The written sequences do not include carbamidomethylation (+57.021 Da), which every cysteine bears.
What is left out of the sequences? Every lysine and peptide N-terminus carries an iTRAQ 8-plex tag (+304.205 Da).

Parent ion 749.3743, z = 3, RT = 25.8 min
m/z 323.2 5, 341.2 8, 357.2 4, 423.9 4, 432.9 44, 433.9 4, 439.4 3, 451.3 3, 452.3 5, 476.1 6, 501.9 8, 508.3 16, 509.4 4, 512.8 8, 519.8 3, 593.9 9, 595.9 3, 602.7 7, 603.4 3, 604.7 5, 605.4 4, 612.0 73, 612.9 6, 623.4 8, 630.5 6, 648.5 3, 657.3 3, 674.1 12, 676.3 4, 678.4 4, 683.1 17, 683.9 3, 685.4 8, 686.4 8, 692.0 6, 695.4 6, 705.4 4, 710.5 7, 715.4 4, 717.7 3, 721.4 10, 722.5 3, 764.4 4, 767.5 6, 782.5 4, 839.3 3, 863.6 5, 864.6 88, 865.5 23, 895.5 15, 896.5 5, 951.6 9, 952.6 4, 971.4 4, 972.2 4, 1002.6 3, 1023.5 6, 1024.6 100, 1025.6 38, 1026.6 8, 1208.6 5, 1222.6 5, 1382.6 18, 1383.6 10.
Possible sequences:
1. M[Oxidation]NESLEPSSSPGSN[Deamidated]GK, 0.98
PTMs: oxidation on M1 and deamidation on N14; Formula: C78[13C]14H152N24[15N]2O36S; Precursor mass error: +0.8 ppm; Intensity explained: 74%; Bond coverage: 13 of 15; Order taken from the database: N2-E3, P7-S8
Marked peaks: 451.3 y1 +K, 508.3 y2 +G, 623.4 y3 +N[Deamidated], 710.5 y4 +S, 767.5 y5 +G, 864.6 y6 +P, 432.9 y6++, 951.6 y7 +S, 519.8 y8++ +S, 1222.6 y10 +PS, 612.0 y10++, 452.3 b1 +M[Oxidation], 695.4 b3 +NE, 782.5 b4 +S, 895.5 b5 +L, 1024.6 b6 +E, 1208.6 b8 +PS, 648.5 b9++ +S, 1382.6 b10 +S, 692.0 b10++, 678.4 b3-NH3, 764.4 b4-H2O, 683.1 b10-H2O++, 509.4 y2 M+1, 865.5 y6 M+1, 896.5 b5 M+1, 952.6 y7 M+1, 1025.6 b6 M+1, 1383.6 b10 M+1

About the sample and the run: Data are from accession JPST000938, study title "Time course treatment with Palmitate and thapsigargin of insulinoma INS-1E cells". The sample comes from Rattus rattus. Recorded for this sample: material: INS-1E insulinoma cells; strain: INS-1E. For digestion, trypsin was used. Acquisition: CID on LTQ Orbitrap Velos. Fragment tolerance: 0.5 m/z.